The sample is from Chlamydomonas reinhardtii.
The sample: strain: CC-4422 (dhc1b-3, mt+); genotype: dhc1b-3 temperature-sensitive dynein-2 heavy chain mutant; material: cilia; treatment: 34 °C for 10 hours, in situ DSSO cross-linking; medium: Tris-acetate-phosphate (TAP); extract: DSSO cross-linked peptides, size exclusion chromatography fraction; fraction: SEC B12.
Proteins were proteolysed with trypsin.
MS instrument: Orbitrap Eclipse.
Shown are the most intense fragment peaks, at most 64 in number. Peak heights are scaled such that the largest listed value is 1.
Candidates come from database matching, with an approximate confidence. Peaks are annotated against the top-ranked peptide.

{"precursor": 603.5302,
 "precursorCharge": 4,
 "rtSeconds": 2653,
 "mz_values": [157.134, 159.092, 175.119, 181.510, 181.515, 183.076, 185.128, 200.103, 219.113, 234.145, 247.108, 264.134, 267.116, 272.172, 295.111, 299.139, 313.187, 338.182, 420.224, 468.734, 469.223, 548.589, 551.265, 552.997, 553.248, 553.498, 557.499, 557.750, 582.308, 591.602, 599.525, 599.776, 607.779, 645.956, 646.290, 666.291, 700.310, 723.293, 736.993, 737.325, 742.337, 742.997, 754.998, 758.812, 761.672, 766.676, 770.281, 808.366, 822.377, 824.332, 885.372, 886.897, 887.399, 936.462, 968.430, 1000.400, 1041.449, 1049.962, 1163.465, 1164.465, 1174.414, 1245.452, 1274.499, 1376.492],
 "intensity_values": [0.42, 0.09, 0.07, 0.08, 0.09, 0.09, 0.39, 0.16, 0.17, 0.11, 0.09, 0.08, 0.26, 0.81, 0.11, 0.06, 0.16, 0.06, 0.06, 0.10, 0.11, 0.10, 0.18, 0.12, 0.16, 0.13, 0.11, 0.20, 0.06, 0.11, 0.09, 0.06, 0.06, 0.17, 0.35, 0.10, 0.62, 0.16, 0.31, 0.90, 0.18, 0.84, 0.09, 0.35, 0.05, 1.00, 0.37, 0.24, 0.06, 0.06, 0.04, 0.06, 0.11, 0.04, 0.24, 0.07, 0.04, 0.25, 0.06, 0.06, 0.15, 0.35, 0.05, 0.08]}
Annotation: 157.134 is a2+ | 159.092 is imm(W) | 185.128 is b2+ | 200.103 is int AQ | 234.145 is y2+ | 313.187 is b3+ | 420.224 is y3+ | 468.734 is y8++ | 548.589 is y14+++ | 551.265 is y4+ | 557.499 is y18++++ | 557.750 is y18++++ M+1 | 591.602 is y15+++ | 607.779 is y10++ | 645.956 is y16+++ | 646.290 is y16+++ M+1 | 666.291 is y5+ | 700.310 is y17+++ | 737.325 is y6+ | 742.997 is y18+++ | 766.676 is y19+++ | 808.366 is y7+ | 822.377 is y14++ | 886.897 is y15++ | 887.399 is y15++ M+1 | 936.462 is y8+ | 968.430 is y16++ | 1041.449 is y17-NH3++ | 1049.962 is y17++
Interpretation: IAQYYESRGEYDKAADMWSK (prob. 0.99)
Formula: C107H155N27O35S
Calculated mass: 2410.0900 Da
Cleavages seen: 14 of 19
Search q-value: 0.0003
Species: Chlamydomonas reinhardtii
Order not shown by the fragments: S7-E10, Y11-D12, S19-K20